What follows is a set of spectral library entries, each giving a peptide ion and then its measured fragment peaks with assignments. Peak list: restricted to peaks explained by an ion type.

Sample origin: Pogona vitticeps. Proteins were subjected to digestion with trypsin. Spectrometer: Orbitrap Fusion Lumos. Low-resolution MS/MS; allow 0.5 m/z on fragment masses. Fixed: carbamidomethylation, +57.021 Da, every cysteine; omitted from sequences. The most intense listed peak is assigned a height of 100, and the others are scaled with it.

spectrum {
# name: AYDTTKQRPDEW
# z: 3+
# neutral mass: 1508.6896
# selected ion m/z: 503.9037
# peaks
1059.51, 8 [y8] / 958.48, 11 [y7] / 830.42, 21 [y6] / 812.45, 6 [y6-H2O] / 720.05, 48 [y11^2] / 702.43, 12 [y5]
653.56, 15 [b11^2] / 638.55, 100 [y10^2] / 629.38, 13 [y10-H2O^2] / 588.84, 11 [b10^2] / 581.02, 23 [y9^2] / 546.26, 8 [y4]
530.30, 8 [y8^2] / 479.83, 6 [y7^2] / 235.25, 8 [b2] / 207.23, 35 [a2] / 159.21, 5 [imm W]
}
Conf.: 99%

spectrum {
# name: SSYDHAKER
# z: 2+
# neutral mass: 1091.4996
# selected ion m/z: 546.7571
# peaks
918.45, 43 [y7] / 900.41, 14 [b8-H2O] / 789.41, 5 [b7] / 755.45, 64 [y6] / 737.41, 4 [y6-H2O] / 661.29, 13 [b6]
643.40, 4 [b6-H2O] / 640.37, 57 [y5] / 633.30, 5 [a6] / 590.28, 13 [b5] / 562.25, 14 [a5] / 537.81, 100 [precursor-H2O^2]
503.44, 94 [y4] / 486.28, 6 [y4-NH3] / 459.97, 73 [y7^2 or b8^2] / 453.29, 9 [b4] / 450.80, 12 [y7-H2O^2 or b8-H2O^2] / 432.38, 19 [y3]
378.35, 22 [y6^2] / 369.37, 6 [y6-H2O^2] / 320.90, 58 [y5^2] / 304.19, 8 [y2] / 175.18, 25 [y1 or b2]
}
Conf.: 99%

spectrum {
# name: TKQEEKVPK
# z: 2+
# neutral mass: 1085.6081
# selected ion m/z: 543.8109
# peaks
857.54, 43 [y7] / 843.49, 33 [b7] / 840.50, 9 [y7-NH3] / 825.50, 14 [b7-H2O] / 744.42, 7 [b6] / 729.48, 12 [y6]
600.41, 5 [y5] / 534.78, 100 [precursor-H2O^2] / 493.43, 11 [y8^2] / 471.45, 9 [y4] / 358.31, 6 [b3] / 244.24, 25 [y2]
230.21, 13 [b2] / 226.24, 6 [y2-H2O]
}
Conf.: 99%